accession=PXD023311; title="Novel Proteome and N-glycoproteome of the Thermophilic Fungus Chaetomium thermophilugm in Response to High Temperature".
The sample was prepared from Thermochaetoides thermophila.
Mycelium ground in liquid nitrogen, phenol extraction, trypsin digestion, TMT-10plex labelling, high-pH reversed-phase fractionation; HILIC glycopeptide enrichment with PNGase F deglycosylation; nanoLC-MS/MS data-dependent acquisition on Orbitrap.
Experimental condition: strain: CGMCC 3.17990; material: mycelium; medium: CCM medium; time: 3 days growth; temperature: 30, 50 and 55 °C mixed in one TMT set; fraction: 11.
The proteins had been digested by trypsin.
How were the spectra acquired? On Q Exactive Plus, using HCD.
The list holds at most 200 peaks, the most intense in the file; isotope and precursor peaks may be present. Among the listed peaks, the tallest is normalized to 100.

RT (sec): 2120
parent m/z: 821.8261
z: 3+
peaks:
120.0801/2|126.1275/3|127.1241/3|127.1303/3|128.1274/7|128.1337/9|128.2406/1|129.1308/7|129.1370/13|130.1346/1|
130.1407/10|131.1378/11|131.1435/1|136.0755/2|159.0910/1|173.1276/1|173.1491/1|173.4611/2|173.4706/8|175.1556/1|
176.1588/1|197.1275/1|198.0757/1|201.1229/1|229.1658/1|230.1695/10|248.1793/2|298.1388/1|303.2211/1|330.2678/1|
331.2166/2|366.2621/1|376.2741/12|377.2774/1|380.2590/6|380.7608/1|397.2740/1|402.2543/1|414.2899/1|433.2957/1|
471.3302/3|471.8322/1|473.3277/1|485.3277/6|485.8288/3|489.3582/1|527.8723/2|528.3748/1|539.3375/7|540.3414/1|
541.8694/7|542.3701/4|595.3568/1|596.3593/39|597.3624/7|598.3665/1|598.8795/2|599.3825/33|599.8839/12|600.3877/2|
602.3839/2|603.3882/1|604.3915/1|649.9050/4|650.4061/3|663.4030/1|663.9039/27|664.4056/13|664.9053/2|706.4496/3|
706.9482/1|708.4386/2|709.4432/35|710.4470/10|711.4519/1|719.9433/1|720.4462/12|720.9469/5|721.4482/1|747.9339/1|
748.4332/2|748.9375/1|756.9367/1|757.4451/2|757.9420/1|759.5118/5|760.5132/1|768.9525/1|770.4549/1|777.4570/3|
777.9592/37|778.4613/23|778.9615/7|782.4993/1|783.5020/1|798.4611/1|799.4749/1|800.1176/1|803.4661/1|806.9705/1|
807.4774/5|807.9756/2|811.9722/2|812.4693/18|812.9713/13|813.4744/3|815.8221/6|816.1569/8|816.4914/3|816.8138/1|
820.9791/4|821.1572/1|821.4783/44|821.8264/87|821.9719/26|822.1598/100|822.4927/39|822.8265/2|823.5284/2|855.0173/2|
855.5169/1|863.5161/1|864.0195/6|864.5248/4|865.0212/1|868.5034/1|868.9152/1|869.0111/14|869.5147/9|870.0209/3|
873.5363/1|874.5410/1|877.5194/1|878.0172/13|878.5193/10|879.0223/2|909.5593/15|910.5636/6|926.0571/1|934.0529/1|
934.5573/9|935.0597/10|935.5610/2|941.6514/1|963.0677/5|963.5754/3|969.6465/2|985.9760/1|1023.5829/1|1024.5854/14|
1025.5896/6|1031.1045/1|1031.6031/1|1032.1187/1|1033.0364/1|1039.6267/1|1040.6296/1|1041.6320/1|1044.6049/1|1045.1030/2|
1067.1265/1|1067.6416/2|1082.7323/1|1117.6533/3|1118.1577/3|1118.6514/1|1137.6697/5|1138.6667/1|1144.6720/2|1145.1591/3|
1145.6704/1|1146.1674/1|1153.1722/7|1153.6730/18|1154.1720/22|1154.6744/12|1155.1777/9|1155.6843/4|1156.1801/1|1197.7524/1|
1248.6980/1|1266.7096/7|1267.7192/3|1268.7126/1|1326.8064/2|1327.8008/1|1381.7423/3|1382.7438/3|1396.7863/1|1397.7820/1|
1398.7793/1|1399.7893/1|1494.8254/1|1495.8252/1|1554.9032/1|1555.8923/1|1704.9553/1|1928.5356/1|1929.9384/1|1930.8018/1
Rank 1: (+229.16)-TAK(+229.16)PLIDEIDSILGYK(+229.16) [near certain, 99%]
Theoretical neutral mass: 2462.4605 Da | Bonds covered: 13 of 15 | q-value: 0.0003 | Protein: [acyl-carrier-protein] S-malonyltransferase (CTHT_0045090, G0S9A1) | Organism: Chaetomium thermophilum | Precursor neutral mass: 2462.456 Da | Residues whose order the peaks leave open: P4-L5, S11-I12
Fragment ions: 376.2741: y1+ +K(+229.16) | 539.3375: y2+ +Y | 596.3593: y3+ +G | 709.4432: y4+ +L | 909.5593: y6+ +SI | 1024.5854: y7+ +D | 1137.6697: y8+ +I | 1266.7096: y9+ +E | 1381.7423: y10+ +D | 1494.8254: y11+ +I | 1704.9553: y13+ +PL | 1067.1265: y15++ +AK(+229.16) | 331.2166: b1+ +(+229.16)-T | 402.2543: b2+ +A | 759.5118: b3+ +K(+229.16) | 380.2590: b3++ | 969.6465: b5+ +PL | 485.3277: b5++ | 1082.7323: b6+ +I | 541.8694: b6++ | 1197.7524: b7+ +D | 599.3825: b7++ | 1326.8064: b8+ +E | 663.9039: b8++ | 720.4462: b9++ +I | 1554.9032: b10+ +D | 777.9592: b10++ | 878.0172: b12++ +SI | 934.5573: b13++ +L | 963.0677: b14++ +G | 1044.6049: b15++ +Y | 1248.6980: y9-H2O+ | 768.9525: b10-H2O++ | 812.4693: b11-H2O++ | 869.0111: b12-H2O++ | 303.2211: a1+ | 941.6514: a5+ | 815.8221: precursor-H2O+++ | 821.8264: precursor+++ | 173.1276: int SI-CO | 201.1229: int SI | 136.0755: immonium Y | 230.1695: cleaved tag | 126.1275: reporter | 127.1241: reporter | 127.1303: reporter | 128.1274: reporter | 128.1337: reporter | 129.1308: reporter | 129.1370: reporter | 130.1346: reporter | 130.1407: reporter | 131.1378: reporter | 131.1435: reporter | 377.2774: y1+ iso1 | 380.7608: b3++ iso1 | 485.8288: b5++ iso1 | 540.3414: y2+ iso1 | 542.3701: b6++ iso1 | 597.3624: y3+ iso1 | 598.3665: y3+ iso2 | 599.8839: b7++ iso1 | 600.3877: b7++ iso2 | 664.4056: b8++ iso1 | 664.9053: b8++ iso2 | 710.4470: y4+ iso1 | 711.4519: y4+ iso2 | 720.9469: b9++ iso1 | 721.4482: b9++ iso2 | 760.5132: b3+ iso1 | 778.4613: b10++ iso1 | 778.9615: b10++ iso2 | 812.9713: b11-H2O++ iso1 | 813.4744: b11-H2O++ iso2 | 816.1569: precursor-H2O+++ iso1 | 816.4914: precursor-H2O+++ iso2 | 822.1598: precursor+++ iso1 | 822.4927: precursor+++ iso2 | 822.8265: precursor+++ iso3 | 869.5147: b12-H2O++ iso1 | 870.0209: b12-H2O++ iso2 | 878.5193: b12++ iso1 | 879.0223: b12++ iso2 | 910.5636: y6+ iso1 | 935.0597: b13++ iso1 | 935.5610: b13++ iso2 | 963.5754: b14++ iso1 | 1025.5896: y7+ iso1 | 1045.1030: b15++ iso1 | 1138.6667: y8+ iso1 | 1267.7192: y9+ iso1 | 1268.7126: y9+ iso2 | 1327.8008: b8+ iso1 | 1382.7438: y10+ iso1 | 1495.8252: y11+ iso1